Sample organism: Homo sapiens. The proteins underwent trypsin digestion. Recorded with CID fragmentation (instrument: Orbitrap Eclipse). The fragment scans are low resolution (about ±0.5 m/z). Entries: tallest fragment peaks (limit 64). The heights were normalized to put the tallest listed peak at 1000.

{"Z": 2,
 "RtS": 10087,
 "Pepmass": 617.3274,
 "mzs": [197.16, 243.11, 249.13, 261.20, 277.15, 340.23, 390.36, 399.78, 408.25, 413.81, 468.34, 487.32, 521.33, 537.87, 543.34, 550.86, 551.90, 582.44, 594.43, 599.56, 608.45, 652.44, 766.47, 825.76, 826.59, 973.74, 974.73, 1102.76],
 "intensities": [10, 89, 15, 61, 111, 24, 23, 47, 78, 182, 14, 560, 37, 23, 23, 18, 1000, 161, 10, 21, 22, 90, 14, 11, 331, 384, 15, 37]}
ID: (tmtpro)-YNPFFEL
P(correct): 0.99
PTMs: a TMTpro tag on the N-terminus
Chemical formula: C55[13C]7H85N9[15N]2O15
Matched intensity: 39%
Backbone bonds with an ion: 5 of 6
Source protein: Bridge-like lipid transfer protein family member 3A (BLTP3A, Q6BDS2)
Protein positions: 1434-1440
Protein's organism: Homo sapiens
Measured neutral mass: 1232.640 Da
Interpreted peaks:
* 243.11 = y2-H2O
* 261.20 = y2
* 390.36 = y3-H2O
* 408.25 = y3
* 468.34 = b1
* 582.44 = b2
* 608.45 = precursor-H2O²⁺
* 652.44 = y5
* 766.47 = y6
* 826.59 = b4
* 973.74 = b5
* 974.73 = b5 isotope
* 1102.76 = b6